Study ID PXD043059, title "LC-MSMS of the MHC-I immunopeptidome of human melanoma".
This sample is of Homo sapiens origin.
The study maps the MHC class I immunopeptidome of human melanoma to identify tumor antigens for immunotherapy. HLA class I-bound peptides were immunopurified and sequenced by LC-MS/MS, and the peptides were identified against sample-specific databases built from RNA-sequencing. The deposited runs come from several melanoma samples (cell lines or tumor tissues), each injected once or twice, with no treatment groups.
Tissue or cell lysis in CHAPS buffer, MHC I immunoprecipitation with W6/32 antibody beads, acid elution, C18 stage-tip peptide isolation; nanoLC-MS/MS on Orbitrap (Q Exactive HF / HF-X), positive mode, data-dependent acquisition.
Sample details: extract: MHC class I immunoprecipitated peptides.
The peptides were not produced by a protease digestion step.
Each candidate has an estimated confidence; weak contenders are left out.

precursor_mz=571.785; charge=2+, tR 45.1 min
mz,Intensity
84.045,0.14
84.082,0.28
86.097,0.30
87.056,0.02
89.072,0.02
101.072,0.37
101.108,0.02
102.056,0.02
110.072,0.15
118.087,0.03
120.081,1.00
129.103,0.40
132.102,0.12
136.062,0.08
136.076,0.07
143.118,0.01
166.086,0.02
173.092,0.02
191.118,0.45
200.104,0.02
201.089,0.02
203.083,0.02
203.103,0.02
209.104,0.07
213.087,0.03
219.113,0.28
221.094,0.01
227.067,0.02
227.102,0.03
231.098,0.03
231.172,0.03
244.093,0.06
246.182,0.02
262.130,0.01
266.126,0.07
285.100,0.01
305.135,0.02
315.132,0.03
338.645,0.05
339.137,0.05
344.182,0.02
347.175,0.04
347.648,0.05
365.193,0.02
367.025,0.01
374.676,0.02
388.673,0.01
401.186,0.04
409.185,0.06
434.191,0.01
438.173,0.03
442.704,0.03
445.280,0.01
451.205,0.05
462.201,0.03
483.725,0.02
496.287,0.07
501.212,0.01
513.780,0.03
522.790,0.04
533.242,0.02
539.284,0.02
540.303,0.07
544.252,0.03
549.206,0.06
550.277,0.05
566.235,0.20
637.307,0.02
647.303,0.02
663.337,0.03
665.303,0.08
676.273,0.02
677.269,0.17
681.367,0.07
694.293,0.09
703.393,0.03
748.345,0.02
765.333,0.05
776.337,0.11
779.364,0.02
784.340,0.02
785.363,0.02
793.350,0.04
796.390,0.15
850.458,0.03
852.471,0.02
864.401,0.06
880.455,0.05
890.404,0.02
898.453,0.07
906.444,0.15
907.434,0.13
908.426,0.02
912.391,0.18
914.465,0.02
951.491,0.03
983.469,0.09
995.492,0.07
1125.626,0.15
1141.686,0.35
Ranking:
  FAQDGQHQVL | 0.99
Molecular formula: C50H75N15O16; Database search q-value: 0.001; Neutral mass: 1141.555 Da
What each peak is:
132.102  y1
231.172  y2
496.287  y4
681.367  y6
796.390  y7
995.492  y9
219.113  b2
347.175  b3
462.201  b4
784.340  b7
912.391  b8
779.364  y7-NH3
906.444  y8-H2O
907.434  y8-NH3
501.212  b5-H2O
191.118  a2
200.104  int(AQ)
244.093  int(QD)
266.126  int(QH)
315.132  int(AQD)
365.193  int(HQV)
438.173  int(DGQH)
451.205  int(GQHQ)
84.045  Q-NH3 immonium
86.097  L/I immonium
101.072  Q immonium
110.072  H immonium
120.081  F immonium